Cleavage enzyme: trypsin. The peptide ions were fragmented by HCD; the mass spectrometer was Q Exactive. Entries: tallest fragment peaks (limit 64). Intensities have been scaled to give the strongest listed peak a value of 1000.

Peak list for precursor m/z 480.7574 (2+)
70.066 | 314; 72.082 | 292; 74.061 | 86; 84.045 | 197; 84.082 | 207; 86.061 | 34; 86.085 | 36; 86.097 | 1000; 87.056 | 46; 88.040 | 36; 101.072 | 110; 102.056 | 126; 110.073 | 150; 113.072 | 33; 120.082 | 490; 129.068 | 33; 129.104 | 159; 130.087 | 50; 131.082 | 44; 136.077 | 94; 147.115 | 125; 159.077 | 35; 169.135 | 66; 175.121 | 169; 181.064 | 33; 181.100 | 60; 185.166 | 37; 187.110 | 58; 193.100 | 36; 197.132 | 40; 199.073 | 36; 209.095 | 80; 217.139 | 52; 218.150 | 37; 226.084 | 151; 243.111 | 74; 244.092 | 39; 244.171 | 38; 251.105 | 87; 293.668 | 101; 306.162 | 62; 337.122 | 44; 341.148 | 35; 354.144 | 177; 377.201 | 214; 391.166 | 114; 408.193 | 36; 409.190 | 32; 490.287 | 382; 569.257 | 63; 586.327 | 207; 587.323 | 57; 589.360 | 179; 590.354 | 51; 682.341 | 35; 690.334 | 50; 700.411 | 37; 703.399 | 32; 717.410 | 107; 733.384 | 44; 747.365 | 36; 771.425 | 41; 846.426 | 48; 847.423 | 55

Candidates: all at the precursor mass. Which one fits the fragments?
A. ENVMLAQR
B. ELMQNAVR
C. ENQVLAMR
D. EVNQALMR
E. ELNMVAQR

C - ENQVLAMR. b and y ions that find a matching peak: 3 for A, 2 for B, 7 for C, 3 for D and 1 for E.

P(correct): 0.99
Peak labels: 72.082 immonium V, 84.045 immonium E-H2O, 86.097 immonium L/I, 87.056 immonium N, 101.072 immonium Q, 102.056 a1, 175.121 y1, 226.084 b2-H2O, 243.111 internal NQ, 244.092 b2, 306.162 y2, 354.144 b3-H2O, 377.201 y3, 490.287 y4, 589.360 y5, 717.410 y6